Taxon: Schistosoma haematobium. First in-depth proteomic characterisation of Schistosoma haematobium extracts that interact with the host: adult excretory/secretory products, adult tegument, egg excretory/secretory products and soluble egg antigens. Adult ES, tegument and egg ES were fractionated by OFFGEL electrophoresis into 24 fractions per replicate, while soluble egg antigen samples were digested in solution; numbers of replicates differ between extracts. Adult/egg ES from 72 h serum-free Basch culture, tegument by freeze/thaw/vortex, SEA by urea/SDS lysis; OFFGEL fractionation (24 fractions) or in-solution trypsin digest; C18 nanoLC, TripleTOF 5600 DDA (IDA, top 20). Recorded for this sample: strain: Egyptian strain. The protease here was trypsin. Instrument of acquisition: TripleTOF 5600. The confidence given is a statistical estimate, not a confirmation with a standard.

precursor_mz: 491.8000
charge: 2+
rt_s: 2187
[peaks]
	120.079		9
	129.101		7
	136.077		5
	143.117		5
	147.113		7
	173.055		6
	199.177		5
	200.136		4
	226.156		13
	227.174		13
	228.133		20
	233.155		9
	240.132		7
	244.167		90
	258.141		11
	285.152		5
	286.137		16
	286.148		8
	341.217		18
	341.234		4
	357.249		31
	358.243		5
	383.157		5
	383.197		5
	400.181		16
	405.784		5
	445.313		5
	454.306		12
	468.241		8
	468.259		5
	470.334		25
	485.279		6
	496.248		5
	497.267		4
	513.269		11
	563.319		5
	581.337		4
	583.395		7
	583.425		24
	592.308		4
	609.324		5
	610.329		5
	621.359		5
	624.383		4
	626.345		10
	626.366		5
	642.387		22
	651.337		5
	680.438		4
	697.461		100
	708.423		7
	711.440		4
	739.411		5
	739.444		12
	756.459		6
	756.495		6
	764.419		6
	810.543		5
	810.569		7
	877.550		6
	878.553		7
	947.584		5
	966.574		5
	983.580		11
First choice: DGLNILLPK (firm, 99%)
Mods: none
Molecular formula: C45H79N11O13
Calculated monoisotopic mass: 981.5859 Da
Bonds covered: 7 of 8
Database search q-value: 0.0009
Observed mass: 981.585 Da
Order not fixed by the main ion series: D1-G2
Fragment assignments: y1-18 (129.101), y1 (147.113), b2 (173.055), y2-18 (226.156), int. IL (227.174), int. LN (228.133), y2 (244.167), a3 (258.141), b3 (286.137), int. LNI (341.217), y3 (357.249), b4-17 (383.157), b4 (400.181), y7^2 (405.784), int. LNIL (454.306), y4 (470.334), b5-17 (496.248), b5 (513.269), y5 (583.425), b6-17 (609.324), b6 (626.345), y6-17 (680.438), y6 (697.461), a7 (711.440), b7 (739.444), y7 (810.543)